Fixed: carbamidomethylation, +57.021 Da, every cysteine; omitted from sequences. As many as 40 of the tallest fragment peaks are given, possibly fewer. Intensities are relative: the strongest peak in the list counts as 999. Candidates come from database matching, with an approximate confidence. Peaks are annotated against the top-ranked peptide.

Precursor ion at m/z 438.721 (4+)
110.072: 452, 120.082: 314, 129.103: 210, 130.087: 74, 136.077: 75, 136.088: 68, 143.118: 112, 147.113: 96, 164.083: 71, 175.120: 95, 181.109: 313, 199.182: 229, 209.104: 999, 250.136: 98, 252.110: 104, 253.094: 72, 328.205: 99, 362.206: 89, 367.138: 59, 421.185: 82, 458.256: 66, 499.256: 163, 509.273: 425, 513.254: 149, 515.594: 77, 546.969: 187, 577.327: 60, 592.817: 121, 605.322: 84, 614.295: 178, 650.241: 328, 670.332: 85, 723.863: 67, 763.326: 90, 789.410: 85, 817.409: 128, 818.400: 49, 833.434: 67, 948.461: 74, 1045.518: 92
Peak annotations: 110.072 H immonium, 120.082 F immonium, 129.103 y(1)-H2O, 130.087 y(1)-NH3, 147.113 y(1), 181.109 a(2), 209.104 b(2), 250.136 y(4)²⁺, 252.110 internal HN, 253.094 internal DH, 362.206 y(3), 367.138 internal DHN, 421.185 b(4), 458.256 internal GRPF, 513.254 b(9)²⁺, 614.295 y(5), 670.332 internal PN[Deamidated]GRPF, 723.863 y(12)²⁺
Proposed sequence: HAPN[Deamidated]GRPFFIDHNTK (0.99)
Modifications: deamidation on N4
Chemical formula: C79H114N24O22
Theoretical neutral mass: 1750.8540 Da
Bonds covered: 8 of 14
From protein: E3 ubiquitin-protein ligase NEDD4 (NEDD4, P46934)
Species: Homo sapiens
Observed mass: 1750.855 Da
Stretches of unproven order: H1-A2, G5-F9, N13-T14

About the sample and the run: Sample origin: Homo sapiens. The protease used was trypsin. MS/MS fragmentation: HCD.